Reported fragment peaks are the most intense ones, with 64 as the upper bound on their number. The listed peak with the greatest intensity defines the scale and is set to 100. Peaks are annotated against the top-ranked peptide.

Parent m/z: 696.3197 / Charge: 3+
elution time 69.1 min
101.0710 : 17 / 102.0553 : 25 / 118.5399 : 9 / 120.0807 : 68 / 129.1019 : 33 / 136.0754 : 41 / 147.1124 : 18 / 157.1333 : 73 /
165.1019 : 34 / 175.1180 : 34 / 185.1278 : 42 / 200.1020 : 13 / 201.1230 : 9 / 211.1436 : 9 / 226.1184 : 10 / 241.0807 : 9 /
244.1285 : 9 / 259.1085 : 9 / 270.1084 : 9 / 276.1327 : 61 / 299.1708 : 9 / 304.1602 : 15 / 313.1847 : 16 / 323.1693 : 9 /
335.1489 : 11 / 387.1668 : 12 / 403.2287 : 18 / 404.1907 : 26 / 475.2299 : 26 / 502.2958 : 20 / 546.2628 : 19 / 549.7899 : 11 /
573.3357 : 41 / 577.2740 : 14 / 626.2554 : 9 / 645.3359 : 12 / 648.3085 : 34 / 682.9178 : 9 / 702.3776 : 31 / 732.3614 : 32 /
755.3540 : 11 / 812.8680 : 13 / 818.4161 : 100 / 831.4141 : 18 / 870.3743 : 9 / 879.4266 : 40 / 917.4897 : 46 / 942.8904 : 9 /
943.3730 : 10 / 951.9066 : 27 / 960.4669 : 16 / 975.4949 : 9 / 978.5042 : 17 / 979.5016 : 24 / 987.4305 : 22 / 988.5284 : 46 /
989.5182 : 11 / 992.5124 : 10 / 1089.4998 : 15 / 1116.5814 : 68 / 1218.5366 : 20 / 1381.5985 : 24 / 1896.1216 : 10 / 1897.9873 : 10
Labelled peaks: 102.0553 [Imm-E]; 136.0754 [Imm-Y]; 157.1333 [a2]; 175.1180 [y1]; 185.1278 [b2]; 304.1602 [y2]; 403.2287 [y3]; 502.2958 [y4]; 573.3357 [y5]; 702.3776 [y6]; 755.3540 [y12++]; 812.8680 [y13++]; 831.4141 [y7]; 870.3743 [y14++]; 951.9066 [y15++]; 960.4669 [y8]; 987.4305 [y16++]; 1089.4998 [y9]; 1218.5366 [y10]; 1381.5985 [y11]
Best candidate: LAYDDKYEEEEEAVVER
Posterior probability: 0.99
Elemental formula: C90H135N21O36
Measured neutral mass: 2085.937 Da
Likely interfering peptide: FQQAVGIALEC[Carbamidomethyl]R (2+), giving 276.1327 [b2]; 335.1489 [y2]; 404.1907 [b3]; 475.2299 [b4]; 577.2740 [y4]; 648.3085 [y5]; 818.4161 [y7]; 917.4897 [y8]; 1116.5814 [y10]

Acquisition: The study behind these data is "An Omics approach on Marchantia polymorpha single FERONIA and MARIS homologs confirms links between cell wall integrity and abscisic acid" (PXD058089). Sample organism: Marchantia polymorpha. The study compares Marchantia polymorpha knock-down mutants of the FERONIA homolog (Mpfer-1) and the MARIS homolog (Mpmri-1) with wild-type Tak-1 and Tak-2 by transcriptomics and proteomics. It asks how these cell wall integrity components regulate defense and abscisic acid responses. Experimental condition: run type: fraction series; material: thallus with rhizoids; pooled conditions: Tak-1, Tak-2, Mpfer-1, Mpmri-1; extract: strong cation exchange fractionation; fraction: SCX fraction 6. Enzyme: trypsin. Acquisition: HCD on Q Exactive Plus.